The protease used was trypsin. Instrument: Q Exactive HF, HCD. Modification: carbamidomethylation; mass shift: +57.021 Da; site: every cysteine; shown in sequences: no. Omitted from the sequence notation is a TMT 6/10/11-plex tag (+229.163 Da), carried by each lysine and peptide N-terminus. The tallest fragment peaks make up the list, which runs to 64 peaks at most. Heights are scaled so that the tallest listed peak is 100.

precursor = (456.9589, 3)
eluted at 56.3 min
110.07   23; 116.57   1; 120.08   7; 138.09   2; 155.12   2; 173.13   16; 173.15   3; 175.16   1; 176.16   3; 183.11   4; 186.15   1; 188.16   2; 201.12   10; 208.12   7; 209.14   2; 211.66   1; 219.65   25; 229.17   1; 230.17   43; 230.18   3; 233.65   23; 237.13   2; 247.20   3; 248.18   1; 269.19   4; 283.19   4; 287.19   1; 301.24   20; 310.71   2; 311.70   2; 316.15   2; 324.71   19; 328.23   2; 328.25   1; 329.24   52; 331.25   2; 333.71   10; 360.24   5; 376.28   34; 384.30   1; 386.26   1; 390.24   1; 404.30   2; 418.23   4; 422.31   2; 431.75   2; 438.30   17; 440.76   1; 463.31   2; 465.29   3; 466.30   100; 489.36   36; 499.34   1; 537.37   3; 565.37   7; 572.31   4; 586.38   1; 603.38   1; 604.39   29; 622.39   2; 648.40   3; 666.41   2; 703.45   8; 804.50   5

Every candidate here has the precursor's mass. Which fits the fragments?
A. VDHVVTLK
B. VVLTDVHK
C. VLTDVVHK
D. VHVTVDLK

VHVTVDLK (D).

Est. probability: 0.99
Peak labels:
466.30 → b2
329.24 → b1
230.17 → tag ion
489.36 → y2
376.28 → y1
604.39 → y3
110.07 → H immonium
233.65 → b2++
301.24 → a1
324.71 → b4-H2O++
438.30 → a2
173.13 → int VT-CO
333.71 → b4++
201.12 → int VT
703.45 → y4
565.37 → b3
804.50 → y5
283.19 → b3++
183.11 → int VT-H2O
537.37 → a3
648.40 → b4-H2O
666.41 → b4
209.14 → int HV-CO
316.15 → int TVD
237.13 → int HV
431.75 → b6-H2O++
586.38 → y3-H2O
440.76 → b6++